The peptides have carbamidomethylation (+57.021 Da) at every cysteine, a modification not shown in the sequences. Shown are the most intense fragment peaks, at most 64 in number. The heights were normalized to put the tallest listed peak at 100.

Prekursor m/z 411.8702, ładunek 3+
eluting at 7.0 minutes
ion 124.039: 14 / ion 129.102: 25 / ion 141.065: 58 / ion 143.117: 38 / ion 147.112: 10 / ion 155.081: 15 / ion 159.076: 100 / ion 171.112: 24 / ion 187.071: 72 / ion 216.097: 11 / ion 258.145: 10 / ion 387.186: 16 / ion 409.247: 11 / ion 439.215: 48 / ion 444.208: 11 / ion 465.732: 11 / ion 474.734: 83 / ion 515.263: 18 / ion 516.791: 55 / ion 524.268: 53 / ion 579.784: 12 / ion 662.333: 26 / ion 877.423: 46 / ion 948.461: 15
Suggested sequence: GEVASQEEKEK
ID confidence: almost certain
Other contenders: n/a
Matched intensity: 80% | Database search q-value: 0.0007 | Order taken from the database: G1-E2, E7-E10
Peak assignments: 147.11 is y1, 662.33 is y5, 877.42 is y7, 439.22 is y7^2, 948.46 is y8, 474.73 is y8^2, 524.27 is y9^2, 187.07 is b2, 444.21 is b5, 129.10 is y1-H2O, 387.19 is y6-NH3^2, 465.73 is y8-H2O^2, 515.26 is y9-H2O^2, 579.78 is y10-H2O^2, 159.08 is a2, 258.15 is a3, 143.12 is int VA-CO, 171.11 is int VA, 216.10 is int SQ

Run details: Conditions of this sample: material: biological traces on historical clothing; extract: SDS-PAGE single band, trypsin digest. Digestion: trypsin. The mass spectrometer used for acquisition was Orbitrap Astral.